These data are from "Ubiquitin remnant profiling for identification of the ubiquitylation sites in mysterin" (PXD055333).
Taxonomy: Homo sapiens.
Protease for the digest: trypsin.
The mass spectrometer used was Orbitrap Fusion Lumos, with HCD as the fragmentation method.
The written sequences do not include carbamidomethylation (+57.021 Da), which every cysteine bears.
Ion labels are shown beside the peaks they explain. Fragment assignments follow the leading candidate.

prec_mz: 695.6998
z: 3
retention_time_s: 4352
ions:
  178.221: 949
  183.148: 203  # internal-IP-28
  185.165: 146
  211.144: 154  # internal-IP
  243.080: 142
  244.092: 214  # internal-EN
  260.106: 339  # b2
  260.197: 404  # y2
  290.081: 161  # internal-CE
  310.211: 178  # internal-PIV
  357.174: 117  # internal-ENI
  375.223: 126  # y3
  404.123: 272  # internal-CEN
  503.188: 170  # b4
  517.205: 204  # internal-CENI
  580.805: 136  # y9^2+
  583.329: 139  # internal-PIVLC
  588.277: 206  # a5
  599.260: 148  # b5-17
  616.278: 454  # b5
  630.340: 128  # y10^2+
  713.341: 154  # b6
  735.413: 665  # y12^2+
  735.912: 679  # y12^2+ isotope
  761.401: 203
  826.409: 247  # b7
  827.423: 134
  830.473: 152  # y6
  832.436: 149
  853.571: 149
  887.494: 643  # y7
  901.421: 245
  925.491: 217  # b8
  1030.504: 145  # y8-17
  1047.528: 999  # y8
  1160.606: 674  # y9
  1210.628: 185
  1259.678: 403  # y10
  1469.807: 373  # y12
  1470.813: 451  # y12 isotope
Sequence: VCENIPIVLCGNK(gg)VDIK (secure)
PTMs: a diglycine remnant of ubiquitin on K13
Theoretical neutral mass: 2084.0758 Da
Precursor mass error: +0.8 ppm
Intensity explained: 81%
Bond coverage: 11 of 16
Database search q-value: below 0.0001
Observed mass: 2084.078 Da